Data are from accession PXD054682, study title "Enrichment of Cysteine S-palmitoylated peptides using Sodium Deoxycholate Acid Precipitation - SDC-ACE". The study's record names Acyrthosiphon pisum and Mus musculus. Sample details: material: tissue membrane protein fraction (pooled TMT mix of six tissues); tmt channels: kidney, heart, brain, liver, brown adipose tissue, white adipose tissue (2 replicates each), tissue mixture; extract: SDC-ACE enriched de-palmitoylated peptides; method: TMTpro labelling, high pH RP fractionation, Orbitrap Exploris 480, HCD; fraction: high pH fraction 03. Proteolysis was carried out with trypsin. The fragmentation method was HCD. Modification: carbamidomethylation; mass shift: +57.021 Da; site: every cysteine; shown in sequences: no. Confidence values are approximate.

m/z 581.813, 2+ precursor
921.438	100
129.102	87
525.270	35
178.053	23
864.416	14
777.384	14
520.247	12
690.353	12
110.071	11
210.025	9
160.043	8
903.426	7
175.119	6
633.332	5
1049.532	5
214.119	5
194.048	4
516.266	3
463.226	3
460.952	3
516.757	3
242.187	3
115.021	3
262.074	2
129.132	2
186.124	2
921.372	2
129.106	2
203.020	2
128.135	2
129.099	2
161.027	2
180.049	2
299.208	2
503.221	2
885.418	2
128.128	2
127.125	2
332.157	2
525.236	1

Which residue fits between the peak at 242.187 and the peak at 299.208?
Delta = 57.021; match: glycine (G) (residue mass 57.021).

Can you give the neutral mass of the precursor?
Multiplying (m/z − 1.00728) by 2 gives a neutral mass of 1161.611 Da.

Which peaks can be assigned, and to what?
y11	921.44
y12²⁺	525.27
y10	864.42
y9	777.38
y6	520.25
y8	690.35
y11-H2O	903.43
y1	175.12
y7	633.33
y12	1049.53
y12-H2O²⁺	516.27
y5	463.23
y12-NH3²⁺	516.76
b2	242.19
int(KG)	186.12
b3	299.21
y6-NH3	503.22
y3-NH3	332.16

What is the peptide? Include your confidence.
IKGSSGLGGGSSR
Est. probability: 0.99